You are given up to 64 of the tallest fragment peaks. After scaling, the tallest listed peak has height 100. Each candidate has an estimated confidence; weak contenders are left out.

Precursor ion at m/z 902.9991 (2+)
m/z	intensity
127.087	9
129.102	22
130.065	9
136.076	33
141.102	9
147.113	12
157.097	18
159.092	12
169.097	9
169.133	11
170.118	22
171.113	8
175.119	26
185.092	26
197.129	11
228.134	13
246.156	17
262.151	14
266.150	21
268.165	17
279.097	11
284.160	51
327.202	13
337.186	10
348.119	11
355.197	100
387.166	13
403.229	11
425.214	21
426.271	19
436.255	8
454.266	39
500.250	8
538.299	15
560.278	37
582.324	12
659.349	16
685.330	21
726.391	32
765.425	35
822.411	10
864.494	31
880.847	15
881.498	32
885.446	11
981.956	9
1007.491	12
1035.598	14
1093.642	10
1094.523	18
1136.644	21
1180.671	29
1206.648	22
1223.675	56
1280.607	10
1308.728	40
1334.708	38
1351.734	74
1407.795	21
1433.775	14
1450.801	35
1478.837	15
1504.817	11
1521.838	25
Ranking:
1. SPVAVQSTK(carb)VNLLYSR (highly likely)
Calculated monoisotopic mass: 1803.9843 Da
Explained intensity: 63%
Protein's organism: Homo sapiens
Order not fixed by the main ion series: S1-P2, N11-L12
Interpreted peaks:
127.087	9	n/a
129.102	22	n/a
130.065	9	n/a
136.076	33	imm Y
141.102	9	n/a
147.113	12	n/a
157.097	18	a2
159.092	12	n/a
169.097	9	n/a
169.133	11	internal PV-CO
170.118	22	n/a
171.113	8	internal VA
175.119	26	y1
185.092	26	b2
197.129	11	internal PV
228.134	13	internal VQ
246.156	17	n/a
262.151	14	y2
266.150	21	b3-H2O
268.165	17	internal PVA
279.097	11	n/a
284.160	51	b3
327.202	13	a4
337.186	10	b4-H2O
348.119	11	n/a
355.197	100	b4
387.166	13	n/a
403.229	11	n/a
425.214	21	y3
426.271	19	a5
436.255	8	b5-H2O
454.266	39	b5
500.250	8	n/a
538.299	15	y4
560.278	37	n/a
582.324	12	b6
659.349	16	n/a
685.330	21	n/a
726.391	32	n/a
765.425	35	y6
822.411	10	n/a
864.494	31	y7
880.847	15	n/a
881.498	32	n/a
885.446	11	n/a
981.956	9	n/a
1007.491	12	n/a
1035.598	14	y8
1093.642	10	n/a
1094.523	18	n/a
1136.644	21	y9
1180.671	29	n/a
1206.648	22	y10-NH3
1223.675	56	y10
1280.607	10	n/a
1308.728	40	n/a
1334.708	38	y11-NH3
1351.734	74	y11
1407.795	21	n/a
1433.775	14	y12-NH3
1450.801	35	y12
1478.837	15	n/a
1504.817	11	y13-NH3
1521.838	25	y13

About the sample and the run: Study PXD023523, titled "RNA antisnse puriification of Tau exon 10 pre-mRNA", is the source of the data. Organism: Homo sapiens. Experimental condition: strain: SH-SY5Y; material: cells; genotype: stably expressing Tau minigene; treatment: Tau minigene pre-mRNA probe pull-down; extract: RNA antisense purification after UV crosslinking. Protein digestion was performed with trypsin. Instrument = Q Exactive HF; fragmentation = HCD.